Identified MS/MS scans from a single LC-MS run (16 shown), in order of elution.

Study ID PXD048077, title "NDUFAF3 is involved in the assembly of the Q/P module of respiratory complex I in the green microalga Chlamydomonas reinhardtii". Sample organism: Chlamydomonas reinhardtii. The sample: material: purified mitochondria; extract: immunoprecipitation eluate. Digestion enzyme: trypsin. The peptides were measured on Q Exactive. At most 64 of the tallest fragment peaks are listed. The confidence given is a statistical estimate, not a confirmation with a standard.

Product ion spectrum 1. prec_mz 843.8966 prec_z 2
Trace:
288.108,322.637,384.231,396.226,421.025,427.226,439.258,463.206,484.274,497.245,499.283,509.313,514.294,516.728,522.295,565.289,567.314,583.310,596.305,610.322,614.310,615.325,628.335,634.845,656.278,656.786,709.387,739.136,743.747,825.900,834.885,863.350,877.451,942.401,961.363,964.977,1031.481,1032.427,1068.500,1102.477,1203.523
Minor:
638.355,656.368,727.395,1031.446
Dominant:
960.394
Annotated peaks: y3 +QC(cam)R (463.206), y9 (863.350), y10 +P (960.394), y11 +A (1031.446), y12 +A (1102.477), y13 +T (1203.523), b5 (484.274), b7 +TA (656.368), b8 +A (727.395), y10-H2O (942.401), b6-H2O (567.314), b7-H2O (638.355), b8-H2O (709.387), precursor-H2O^2 (834.885)
Candidate peptides:
- VAAELTAAPGGGGGDQC(cam)R (90%)
Mods: carbamidomethylation on C17
Precursor error: -0.3 ppm
Backbone bonds with an ion: 6 of 17
Source protein: AAA+ ATPase domain-containing protein (CHLRE_17g747247v5, A0A2K3CS49)
Organism: Chlamydomonas reinhardtii

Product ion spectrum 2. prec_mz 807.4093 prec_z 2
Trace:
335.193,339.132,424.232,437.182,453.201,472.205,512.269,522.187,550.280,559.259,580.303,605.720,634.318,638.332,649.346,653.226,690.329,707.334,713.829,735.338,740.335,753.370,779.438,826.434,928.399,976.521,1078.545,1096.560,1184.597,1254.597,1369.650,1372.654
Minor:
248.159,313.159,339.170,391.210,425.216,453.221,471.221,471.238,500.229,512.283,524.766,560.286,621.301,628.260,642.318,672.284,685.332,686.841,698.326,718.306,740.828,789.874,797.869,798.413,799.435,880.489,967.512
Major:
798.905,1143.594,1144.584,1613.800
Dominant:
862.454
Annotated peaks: y2 +TK (248.159), y3 +S (335.193), y8 (862.454), y11 +PAN (1144.584), y13^2 +NN (686.841), b6 (638.332), b3-NH3 (339.170), b6-NH3 (621.301), b7-NH3 (735.338), precursor-H2O^2 (798.413), precursor-NH3^2 (798.905)
Candidate peptides:
- QLNNPANPSLETSTK (90%)
Mods: none
Precursor error: -1.0 ppm
Backbone bonds with an ion: 6 of 14

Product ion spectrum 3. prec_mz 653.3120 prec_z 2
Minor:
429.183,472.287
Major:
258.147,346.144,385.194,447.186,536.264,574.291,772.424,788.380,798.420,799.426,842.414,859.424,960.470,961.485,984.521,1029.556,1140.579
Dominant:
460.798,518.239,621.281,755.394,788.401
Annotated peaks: y7 (788.380), y8 +A (859.424), y9 +T (960.470), b3 +DMV (346.144), b4 +T (447.186), y8-NH3 (842.414), b4-H2O (429.183)
Candidate peptides:
- DMVTAGQVEEAR (90%)
Mods: none
Precursor error: +4.9 ppm
Backbone bonds with an ion: 3 of 11
Source protein: Proton pump-interactor 1 (CHLRE_03g194350v5, A0A2K3DYI3)
Organism: Chlamydomonas reinhardtii

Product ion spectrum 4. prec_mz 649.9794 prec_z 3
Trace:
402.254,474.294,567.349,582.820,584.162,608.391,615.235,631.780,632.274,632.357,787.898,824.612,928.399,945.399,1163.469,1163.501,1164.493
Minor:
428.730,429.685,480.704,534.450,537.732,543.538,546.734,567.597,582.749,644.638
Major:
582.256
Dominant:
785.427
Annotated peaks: y9 (785.427), y10^2 +A (428.730), b6 (632.274), b8^2 +PE (429.685), b9 +S (945.399), b10^2 +F (546.734), b11 +A (1163.501), b11^2 (582.256), b6-NH3 (615.235), b10-H2O^2 (537.732)
Candidate peptides:
- RASDSDPESFAPGSAAVGAR (90%)
Mods: none
Precursor error: +4.2 ppm
Backbone bonds with an ion: 5 of 19
Source protein: Large ribosomal subunit protein bL9c (CHLRE_06g307950v5, A0A2K3DRF9)
Organism: Chlamydomonas reinhardtii

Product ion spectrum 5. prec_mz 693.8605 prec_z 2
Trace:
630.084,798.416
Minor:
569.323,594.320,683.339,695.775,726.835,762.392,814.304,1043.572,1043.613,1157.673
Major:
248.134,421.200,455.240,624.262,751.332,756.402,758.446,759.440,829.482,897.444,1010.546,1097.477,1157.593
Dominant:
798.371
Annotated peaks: y6 (683.339), y7 +D (798.371), y8 +V (897.444), y9 +I (1010.546), y10 +F (1157.593)
Candidate peptides:
- TQFIVDDNGHLK (90%)
Mods: none
Precursor error: +9.0 ppm
Backbone bonds with an ion: 5 of 11
Source protein: Protein Flattop homolog (CFAP126, A8IVJ1)
Organism: Chlamydomonas reinhardtii

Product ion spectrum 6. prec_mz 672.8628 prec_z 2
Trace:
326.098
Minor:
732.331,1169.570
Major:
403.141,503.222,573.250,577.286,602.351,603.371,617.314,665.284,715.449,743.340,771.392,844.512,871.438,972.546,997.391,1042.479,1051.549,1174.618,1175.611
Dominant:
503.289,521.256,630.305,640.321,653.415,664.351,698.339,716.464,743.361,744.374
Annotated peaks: y5 (503.289), y6 +V (602.351), y7 +L (715.449), y9 +EQ (972.546), y11 +SD (1174.618), b7 (743.361), precursor-NH3^2 (664.351)
Candidate peptides:
- AVSDEQLVVATGR (90%)
Mods: none
Precursor error: +4.9 ppm
Backbone bonds with an ion: 5 of 12
Source protein: Dethiobiotin synthase (CHLRE_06g277200v5, A0A2K3DNQ7)
Organism: Chlamydomonas reinhardtii

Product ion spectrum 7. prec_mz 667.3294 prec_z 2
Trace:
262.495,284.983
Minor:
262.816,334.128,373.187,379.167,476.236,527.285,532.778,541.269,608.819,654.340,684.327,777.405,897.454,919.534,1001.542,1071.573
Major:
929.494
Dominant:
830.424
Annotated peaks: y7 (830.424), y8 +V (929.494), y10 +AA (1071.573), b3 +MMA (334.128), y10-H2O^2 (527.285)
Candidate peptides:
- MMAAVPQSELEK (90%)
Mods: none
Precursor error: +1.9 ppm
Backbone bonds with an ion: 4 of 11

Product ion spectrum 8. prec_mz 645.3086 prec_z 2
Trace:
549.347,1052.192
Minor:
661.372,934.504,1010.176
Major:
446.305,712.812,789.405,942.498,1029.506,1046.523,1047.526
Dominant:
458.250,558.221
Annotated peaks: y5 (661.372), y9 (1046.523), b5 (558.221), y9-NH3 (1029.506)
Candidate peptides:
- DQNAEAEPLFR (90%)
Mods: none
Precursor error: -1.7 ppm
Backbone bonds with an ion: 3 of 10
Source protein: Uncharacterized protein (CHLRE_12g495250v5, A0A2K3D212)
Organism: Chlamydomonas reinhardtii

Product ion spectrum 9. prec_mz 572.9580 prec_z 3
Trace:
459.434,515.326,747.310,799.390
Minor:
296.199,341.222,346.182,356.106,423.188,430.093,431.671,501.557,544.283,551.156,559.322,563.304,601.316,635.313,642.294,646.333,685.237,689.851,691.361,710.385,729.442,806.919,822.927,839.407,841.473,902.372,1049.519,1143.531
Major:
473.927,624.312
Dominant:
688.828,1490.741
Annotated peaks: y4 (563.304), y5 +Q (691.361), y5^2 (346.182), y10^2 (624.312), y11^2 +E (688.828), b3 +NLI (341.222)
Candidate peptides:
- NLIEAQDEIQEMKR (90%)
Mods: none
Precursor error: +0.5 ppm
Backbone bonds with an ion: 4 of 13

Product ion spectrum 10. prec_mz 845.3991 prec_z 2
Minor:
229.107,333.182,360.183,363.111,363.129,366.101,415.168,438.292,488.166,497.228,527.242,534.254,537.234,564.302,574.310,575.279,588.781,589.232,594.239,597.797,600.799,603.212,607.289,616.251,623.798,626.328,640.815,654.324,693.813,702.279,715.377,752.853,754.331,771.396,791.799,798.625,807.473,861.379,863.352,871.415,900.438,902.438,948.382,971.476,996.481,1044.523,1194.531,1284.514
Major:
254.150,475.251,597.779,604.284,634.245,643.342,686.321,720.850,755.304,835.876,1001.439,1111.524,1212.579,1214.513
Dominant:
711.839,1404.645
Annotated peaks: y3 +DAK (333.182), y5 +AA (475.251), y7 +PA (643.342), y8 +Q (771.396), y9 +E (900.438), y10 +A (971.476), y14 (1404.645), y11-H2O^2 (534.254), y14-H2O^2 (693.813), b6-NH3 (702.279)
Candidate peptides:
- VWFGDNAEQPAAADAK (90%)
Mods: none
Precursor error: +2.5 ppm
Backbone bonds with an ion: 7 of 15
Source protein: Glutamyl-tRNA(Gln) amidotransferase subunit C, chloroplastic/mitochondrial (GATC, A0A2K3DGR2)
Organism: Chlamydomonas reinhardtii

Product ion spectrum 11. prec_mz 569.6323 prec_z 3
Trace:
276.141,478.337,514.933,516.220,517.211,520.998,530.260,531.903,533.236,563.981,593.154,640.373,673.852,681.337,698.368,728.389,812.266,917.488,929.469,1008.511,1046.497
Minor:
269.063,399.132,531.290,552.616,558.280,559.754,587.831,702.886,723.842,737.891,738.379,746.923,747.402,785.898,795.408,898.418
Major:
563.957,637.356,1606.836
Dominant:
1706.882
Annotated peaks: y8 (917.488), y11^2 +VTR (637.356), b5 (533.236), precursor-NH3^3 (563.957)
Candidate peptides:
- TNSMVTRENLDSVLK (90%)
Mods: none
Precursor error: +4.8 ppm
Backbone bonds with an ion: 3 of 14
Source protein: Isopropylmalate dehydrogenase-like domain-containing protein (CHLRE_02g143250v5, A0A2K3E3Z0)
Organism: Chlamydomonas reinhardtii

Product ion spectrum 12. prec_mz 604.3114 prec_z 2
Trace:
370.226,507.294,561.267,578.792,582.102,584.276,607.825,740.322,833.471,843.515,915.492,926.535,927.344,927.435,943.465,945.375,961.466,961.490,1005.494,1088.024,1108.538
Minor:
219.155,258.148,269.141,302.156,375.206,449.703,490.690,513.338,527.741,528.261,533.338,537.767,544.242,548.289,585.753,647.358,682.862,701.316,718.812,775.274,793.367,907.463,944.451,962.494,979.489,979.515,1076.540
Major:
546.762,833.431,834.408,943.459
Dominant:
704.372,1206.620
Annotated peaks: y5 (647.358), y6 +G (704.372), y7 +E (833.431), y8 +Q (961.466), y9 +F (1108.538), b3 +VFQ (375.206), b5 +EG (561.267), y8-H2O (943.465), y8-NH3 (944.451), b5-NH3 (544.242)
Candidate peptides:
- VFQEGDIIMR (99%)
Mods: none
Precursor error: +1.3 ppm
Backbone bonds with an ion: 5 of 9
Source protein: Uncharacterized protein (CHLRE_10g428650v5, A0A2K3D9N8)
Organism: Chlamydomonas reinhardtii

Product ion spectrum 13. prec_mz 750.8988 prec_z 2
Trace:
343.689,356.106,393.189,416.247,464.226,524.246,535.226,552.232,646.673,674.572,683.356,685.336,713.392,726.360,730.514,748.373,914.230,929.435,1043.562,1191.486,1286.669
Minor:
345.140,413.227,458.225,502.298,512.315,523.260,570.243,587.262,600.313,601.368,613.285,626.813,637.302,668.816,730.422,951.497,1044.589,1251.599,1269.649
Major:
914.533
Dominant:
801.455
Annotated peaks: y4 (502.298), y5 +V (601.368), y6 +E (730.422), y7 +A (801.455), y8 +L (914.533), y9 +E (1043.562), y11 +DQ (1286.669), b4 (458.225), b5 +E (587.262), y6-NH3 (713.392), y11-NH3 (1269.649), b5-NH3 (570.243), int(TDQ) (345.140)
Candidate peptides:
- LTDQELAEVEVVR (99%)
Mods: none
Precursor error: -0.1 ppm
Backbone bonds with an ion: 7 of 12
Source protein: Dynamin-related GTPase (CHLRE_17g724150v5, A0A2K3CQI1)
Organism: Chlamydomonas reinhardtii

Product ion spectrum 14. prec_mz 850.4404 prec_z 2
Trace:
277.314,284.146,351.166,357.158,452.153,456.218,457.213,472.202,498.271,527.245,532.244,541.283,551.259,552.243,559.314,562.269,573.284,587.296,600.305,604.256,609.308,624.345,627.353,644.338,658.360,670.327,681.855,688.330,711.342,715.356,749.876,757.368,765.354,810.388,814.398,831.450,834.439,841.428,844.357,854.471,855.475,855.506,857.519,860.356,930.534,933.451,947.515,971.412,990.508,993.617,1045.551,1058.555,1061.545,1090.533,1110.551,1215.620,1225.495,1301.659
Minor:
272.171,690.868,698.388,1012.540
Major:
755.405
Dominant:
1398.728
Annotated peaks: y2 +PR (272.171), y4 +PE (498.271), y6 +SL (698.388), y7 +G (755.405), y8 +V (854.471), y10 +SA (1012.540), y13 +STT (1301.659), y14 +P (1398.728), b6 (587.296), b7 +T (688.330), y14-H2O^2 (690.868), b3-H2O (284.146), b7-H2O (670.327), b8-H2O (757.368), precursor-H2O^2 (841.428)
Candidate peptides:
- GMLPSTTSAVGSLPEPR (99%)
Mods: none
Precursor error: +3.0 ppm
Backbone bonds with an ion: 9 of 16
Source protein: Chloroplast vesicle-inducing protein in plastids 1 (CHLRE_13g583550v5, Q66YD0)
Organism: Chlamydomonas reinhardtii

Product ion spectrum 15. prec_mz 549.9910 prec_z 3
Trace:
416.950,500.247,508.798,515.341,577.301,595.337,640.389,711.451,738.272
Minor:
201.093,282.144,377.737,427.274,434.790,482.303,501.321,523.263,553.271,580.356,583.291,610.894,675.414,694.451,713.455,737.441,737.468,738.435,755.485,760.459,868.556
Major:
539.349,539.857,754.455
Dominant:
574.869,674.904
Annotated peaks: y4 (515.341), y7 +PAA (754.455), y7^2 (377.737), y10^2 +PLL (539.349), y11^2 +A (574.869), y13^2 +EA (674.904), y3-NH3 (427.274), y6-NH3 (640.389), y7-NH3 (737.441), y9-NH3^2 (482.303), b3-H2O (282.144), b6-H2O (553.271), int(PAAALR) (580.356)
Candidate peptides:
- EAVEAAPLLPAAALRR (90%)
Mods: none
Precursor error: +2.7 ppm
Backbone bonds with an ion: 5 of 15
Source protein: Peptidase S49 domain-containing protein (CHLRE_06g267700v5, A0A2K3DN59)
Organism: Chlamydomonas reinhardtii

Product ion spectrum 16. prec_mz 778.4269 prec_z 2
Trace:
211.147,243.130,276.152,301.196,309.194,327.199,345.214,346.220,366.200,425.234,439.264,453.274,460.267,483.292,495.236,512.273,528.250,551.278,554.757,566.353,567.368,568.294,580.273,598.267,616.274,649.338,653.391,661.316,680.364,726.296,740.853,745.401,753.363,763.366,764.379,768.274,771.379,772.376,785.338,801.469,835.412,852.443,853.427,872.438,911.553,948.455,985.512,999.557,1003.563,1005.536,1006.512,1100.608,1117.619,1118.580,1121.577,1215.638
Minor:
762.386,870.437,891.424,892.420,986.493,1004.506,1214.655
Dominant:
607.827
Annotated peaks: y3 +PTK (345.214), y7 (762.386), y8 +E (891.424), y9 +I (1004.506), y11 +PI (1214.655), y11^2 (607.827), y3-H2O (327.199), y9-H2O (986.493), int(PIIE) (453.274)
Candidate peptides:
- DLLPIIEGC(cam)TVPTK (90%)
Mods: carbamidomethylation on C9
Precursor error: +4.2 ppm
Backbone bonds with an ion: 5 of 13
Source protein: Uncharacterized protein (CHLRE_02g147850v5, A0A2K3E3L7)
Organism: Chlamydomonas reinhardtii